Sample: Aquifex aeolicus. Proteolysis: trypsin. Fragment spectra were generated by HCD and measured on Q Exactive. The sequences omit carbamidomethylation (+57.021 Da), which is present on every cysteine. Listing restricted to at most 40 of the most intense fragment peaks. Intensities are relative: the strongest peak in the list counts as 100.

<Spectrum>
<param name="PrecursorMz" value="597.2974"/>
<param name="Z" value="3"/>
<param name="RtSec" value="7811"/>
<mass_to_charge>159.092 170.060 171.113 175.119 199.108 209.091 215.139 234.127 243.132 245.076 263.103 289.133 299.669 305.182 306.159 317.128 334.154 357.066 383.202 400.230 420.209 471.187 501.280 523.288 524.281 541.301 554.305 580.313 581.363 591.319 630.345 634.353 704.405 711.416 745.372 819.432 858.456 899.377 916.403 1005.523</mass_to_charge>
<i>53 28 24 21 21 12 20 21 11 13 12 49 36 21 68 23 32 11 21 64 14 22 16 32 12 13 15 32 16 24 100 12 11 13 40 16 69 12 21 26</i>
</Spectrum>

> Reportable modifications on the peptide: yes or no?
Modifications to report: none.

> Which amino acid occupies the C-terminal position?
R (arginine).

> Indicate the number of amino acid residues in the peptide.
Peptide length = 15 residues.

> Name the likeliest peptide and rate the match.
ELLNAMDEYIPTPQR (99%)

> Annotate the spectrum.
[(175.12, "y1"), (400.23, "y3"), (501.28, "y4"), (299.67, "y5²⁺"), (711.42, "y6"), (243.13, "b2"), (541.30, "b5"), (916.40, "b8"), (383.20, "y3-NH3"), (580.31, "y5-H2O"), (523.29, "b5-H2O"), (524.28, "b5-NH3"), (899.38, "b8-NH3"), (215.14, "a2"), (317.13, "int(NAM)")]

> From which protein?
Elongation factor Tu (tufA, O66429), residues 200 to 214.

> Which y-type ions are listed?
y1, y3, y4, y5 and y6.

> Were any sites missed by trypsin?
No site was missed.

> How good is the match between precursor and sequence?
Against the calculated m/z of 597.2978, the error is -0.7 ppm.